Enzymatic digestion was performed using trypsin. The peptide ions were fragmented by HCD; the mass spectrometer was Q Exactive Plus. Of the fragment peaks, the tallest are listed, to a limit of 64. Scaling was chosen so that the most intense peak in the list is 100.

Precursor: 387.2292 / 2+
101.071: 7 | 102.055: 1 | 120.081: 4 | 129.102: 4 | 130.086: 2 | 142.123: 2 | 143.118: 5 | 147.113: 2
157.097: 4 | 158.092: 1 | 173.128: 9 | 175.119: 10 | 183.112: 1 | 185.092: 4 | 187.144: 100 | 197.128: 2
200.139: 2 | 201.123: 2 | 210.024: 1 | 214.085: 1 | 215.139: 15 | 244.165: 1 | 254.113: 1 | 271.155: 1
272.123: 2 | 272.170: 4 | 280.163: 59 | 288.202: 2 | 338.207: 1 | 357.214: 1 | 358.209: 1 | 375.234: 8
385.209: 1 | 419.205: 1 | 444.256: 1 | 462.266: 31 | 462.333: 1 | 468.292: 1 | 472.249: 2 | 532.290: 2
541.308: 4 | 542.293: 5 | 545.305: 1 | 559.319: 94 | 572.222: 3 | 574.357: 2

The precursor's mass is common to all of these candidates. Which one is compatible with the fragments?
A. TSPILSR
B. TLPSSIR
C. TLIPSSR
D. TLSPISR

(B)
In terms of matched b and y ions, the counts are 2 for A, 7 for B, 4 for C and 5 for D.

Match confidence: near certain, 98%
Assigned peaks:
157.097,int PS-CO
158.092,y1-NH3+
173.128,int SI-CO
175.119,y1+
183.112,int SI-H2O
185.092,int PS
187.144,a2+
197.128,b2-H2O+
201.123,int SI
215.139,b2+
254.113,int PSS-H2O
271.155,y5-H2O++
272.123,int PSS
280.163,y5++
288.202,y2+
358.209,y3-NH3+
375.234,y3+
385.209,int LPSS
444.256,y4-H2O+
462.266,y4+
541.308,y5-H2O+
542.293,y5-NH3+
559.319,y5+